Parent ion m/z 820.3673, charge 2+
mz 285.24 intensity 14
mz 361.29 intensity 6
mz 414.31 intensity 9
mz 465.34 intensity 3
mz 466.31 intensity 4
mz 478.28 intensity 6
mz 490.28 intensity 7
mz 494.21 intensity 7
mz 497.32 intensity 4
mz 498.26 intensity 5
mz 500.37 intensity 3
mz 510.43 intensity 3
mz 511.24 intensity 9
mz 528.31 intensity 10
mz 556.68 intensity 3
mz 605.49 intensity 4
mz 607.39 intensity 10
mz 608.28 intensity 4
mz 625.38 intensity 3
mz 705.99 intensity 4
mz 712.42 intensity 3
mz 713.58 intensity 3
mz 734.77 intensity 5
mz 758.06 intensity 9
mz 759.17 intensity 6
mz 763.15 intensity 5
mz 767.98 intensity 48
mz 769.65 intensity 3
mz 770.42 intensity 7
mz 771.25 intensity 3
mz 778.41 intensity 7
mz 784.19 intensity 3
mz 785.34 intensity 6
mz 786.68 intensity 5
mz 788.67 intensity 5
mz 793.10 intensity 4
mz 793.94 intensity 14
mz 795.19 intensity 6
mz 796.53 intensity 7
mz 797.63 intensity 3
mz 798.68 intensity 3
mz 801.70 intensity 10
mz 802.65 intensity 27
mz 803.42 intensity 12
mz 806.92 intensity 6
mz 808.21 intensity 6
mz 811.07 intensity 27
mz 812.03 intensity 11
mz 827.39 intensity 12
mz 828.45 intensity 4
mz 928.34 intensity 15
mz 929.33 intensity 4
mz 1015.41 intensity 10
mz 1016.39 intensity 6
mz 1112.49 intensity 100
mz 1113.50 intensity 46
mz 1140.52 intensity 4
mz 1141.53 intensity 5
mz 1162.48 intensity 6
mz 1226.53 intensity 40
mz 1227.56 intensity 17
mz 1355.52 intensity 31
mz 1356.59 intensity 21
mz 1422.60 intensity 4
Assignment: NGIENPSTGYEMEAK (confident, 99%)
Modified residues: none | Chemical formula: C68H106N18O27S | Error: +0.3 ppm | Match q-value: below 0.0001 | Observed mass: 1638.720 Da | Order taken from the database: N1-I3, Y10-E11, M12-E13, A14-K15
Fragment matches: b3+ 285.24 | b4+ 414.31 | y4+ 478.28 | a5+ 500.37 | b5-H2O+ 510.43 | b5-NH3+ 511.24 | b5+ 528.31 | y5+ or b6-H2O+ 607.39 | b6+ 625.38 | b7+ 712.42 | y6+ 770.42 | y6+ 13C 771.25 | y7+ 827.39 | y7+ 13C 828.45 | y8+ 928.34 | y8+ 13C 929.33 | y9+ 1015.41 | y10+ 1112.49 | y10+ 13C 1113.50 | b11+ 1162.48 | y11+ 1226.53 | y11+ 13C 1227.56 | y12+ 1355.52 | y12+ 13C 1356.59 | b13+ 1422.60

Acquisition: Biological source: Magallana gigas. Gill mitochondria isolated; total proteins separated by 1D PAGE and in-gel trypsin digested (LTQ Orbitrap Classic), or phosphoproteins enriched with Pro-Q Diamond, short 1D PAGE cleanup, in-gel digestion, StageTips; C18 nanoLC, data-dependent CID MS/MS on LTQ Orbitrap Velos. Sample conditions: material: gill mitochondria; extract: phosphoprotein-enriched mitochondrial proteins. The proteins were cleaved with trypsin. The fragment scans are low resolution (about ±0.5 m/z).